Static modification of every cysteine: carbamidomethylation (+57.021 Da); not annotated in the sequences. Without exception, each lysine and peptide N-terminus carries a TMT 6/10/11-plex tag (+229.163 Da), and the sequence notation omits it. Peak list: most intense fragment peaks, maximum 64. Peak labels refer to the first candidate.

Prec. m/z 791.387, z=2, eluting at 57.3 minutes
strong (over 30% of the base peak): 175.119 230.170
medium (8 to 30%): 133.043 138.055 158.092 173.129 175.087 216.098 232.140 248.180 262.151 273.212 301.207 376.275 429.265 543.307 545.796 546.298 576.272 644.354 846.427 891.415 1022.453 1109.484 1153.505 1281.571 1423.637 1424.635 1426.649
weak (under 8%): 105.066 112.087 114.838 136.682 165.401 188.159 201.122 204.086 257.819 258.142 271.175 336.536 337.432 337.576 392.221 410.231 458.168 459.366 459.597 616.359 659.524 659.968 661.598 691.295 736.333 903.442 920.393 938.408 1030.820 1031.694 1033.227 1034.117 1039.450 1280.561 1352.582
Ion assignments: {"intact tag": 230.170, "y(1)+": 175.119, "b(1)+": 301.207, "y(11)+": 1281.571, "a(1)+": 273.212, "y(1)-NH3+": 158.092, "b(2)+": 429.265, "b(5)+": 846.427, "y(10)+": 1153.505, "b(4)+": 644.354, "b(3)+": 543.307, "imm C(cam)": 133.043, "a(4)+": 616.359, "y(9)+": 1039.450, "y(7)+": 736.333, "imm R-NH3": 112.087, "y(8)+": 938.408, "b(6)+": 903.442, "y(8)-H2O+": 920.393, "y(2)-NH3+": 271.175}
Call: AQNTW[Oxidation]GCGSSLR
How sure: highly likely
Runners-up: -
PTMs: oxidation on W5
Cleavages seen: 7 of 11
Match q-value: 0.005
Taxon: Mus musculus
Precursor neutral mass: 1580.759 Da

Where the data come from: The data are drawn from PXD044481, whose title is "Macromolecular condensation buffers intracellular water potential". In terms of species, the sample is from Mus musculus. Sample conditions: material: primary lung fibroblasts; tmt channels: control, hypoosmotic, hyperosmotic, low temperature, high temperature (duplicates) mixed in one run. Proteins were subjected to digestion with trypsin. Note that the data were acquired on Q Exactive with HCD fragmentation.